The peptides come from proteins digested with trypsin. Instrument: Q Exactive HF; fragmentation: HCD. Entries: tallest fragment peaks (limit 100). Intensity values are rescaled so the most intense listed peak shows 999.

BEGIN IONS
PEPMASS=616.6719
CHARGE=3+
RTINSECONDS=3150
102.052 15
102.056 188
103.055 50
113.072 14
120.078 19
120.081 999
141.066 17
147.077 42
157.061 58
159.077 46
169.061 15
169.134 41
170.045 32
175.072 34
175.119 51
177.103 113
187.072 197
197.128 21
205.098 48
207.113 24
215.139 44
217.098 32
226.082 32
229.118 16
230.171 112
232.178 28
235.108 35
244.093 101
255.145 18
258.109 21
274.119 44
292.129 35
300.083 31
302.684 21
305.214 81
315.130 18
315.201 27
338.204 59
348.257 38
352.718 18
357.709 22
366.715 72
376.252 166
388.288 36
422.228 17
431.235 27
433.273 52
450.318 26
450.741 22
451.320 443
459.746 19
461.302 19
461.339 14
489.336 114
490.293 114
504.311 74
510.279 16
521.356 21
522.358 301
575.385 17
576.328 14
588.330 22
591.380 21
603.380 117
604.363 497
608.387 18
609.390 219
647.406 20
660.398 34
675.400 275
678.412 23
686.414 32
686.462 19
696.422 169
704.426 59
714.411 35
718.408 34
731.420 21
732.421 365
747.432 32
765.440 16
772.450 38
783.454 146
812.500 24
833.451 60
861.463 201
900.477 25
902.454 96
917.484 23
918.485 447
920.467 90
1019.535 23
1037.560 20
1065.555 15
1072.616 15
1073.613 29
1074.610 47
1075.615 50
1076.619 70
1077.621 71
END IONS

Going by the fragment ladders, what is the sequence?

A neutral mass of 1846.994 Da follows from the precursor at m/z 616.6719 with charge 3+.

y series, C-terminal end first, starting from the mass of water plus a proton (19.018):
y1 451.320: +432.302 = K(+304.21)
y2 522.358: +71.038 = A
y3 609.390: +87.032 = S
y4 696.422: +87.032 = S
y5 783.454: +87.032 = S
Spacing between the final y ion and MH+: 1064.55 = unidentified residues

Stepping through the b ions from the N-terminus, beginning from a proton (1.007):
b1 376.252: +375.245 = A with the terminal +304.21
b2 489.336: +113.084 = L/I
b3 604.363: +115.027 = D
b4 675.400: +71.037 = A
b5 732.421: +57.021 = G
b6 861.463: +129.042 = E
b7 918.485: +57.022 = G
b8 1065.555: +147.070 = F

The peptide assignment is [+304.2071]-ALDAGEGFSSSAK[+304.2071], for which the calculated mass is 1846.992 Da. The ladders do not distinguish L from I.

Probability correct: 0.99
Peaks accounted for: 102.056 [immonium E] | 120.081 [immonium F] | 141.066 [int(SA-H2O)] | 147.077 [int(SS-CO)] | 157.061 [int(SS-H2O)] | 159.077 [int(SA)] | 175.072 [int(SS)] | 177.103 [int(GF-CO)] | 187.072 [int(DA)] | 205.098 [int(GF)] | 207.113 [int(FS-CO)] | 217.098 [int(FS-H2O)] | 229.118 [int(LD)] | 235.108 [int(FS)] | 244.093 [int(DAG)] | 258.109 [int(AGE)] | 274.119 [int(GFS-H2O)] | 292.129 [int(GFS)] | 305.214 [whole tag] | 315.130 [int(AGEG)] | 348.257 [a1+] | 376.252 [b1+] | 451.320 [y1+] | 461.339 [a2+] | 489.336 [b2+] | 522.358 [y2+] | 591.380 [y3-H2O+] | 604.363 [b3+] | 609.390 [y3+] | 647.406 [a4+] | 675.400 [b4+] | 678.412 [y4-H2O+] | 696.422 [y4+] | 704.426 [a5+] | 714.411 [b5-H2O+] | 732.421 [b5+] | 765.440 [y5-H2O+] | 783.454 [y5+] | 861.463 [b6+] | 900.477 [b7-H2O+] | 918.485 [b7+] | 1037.560 [a8+] | 1065.555 [b8+]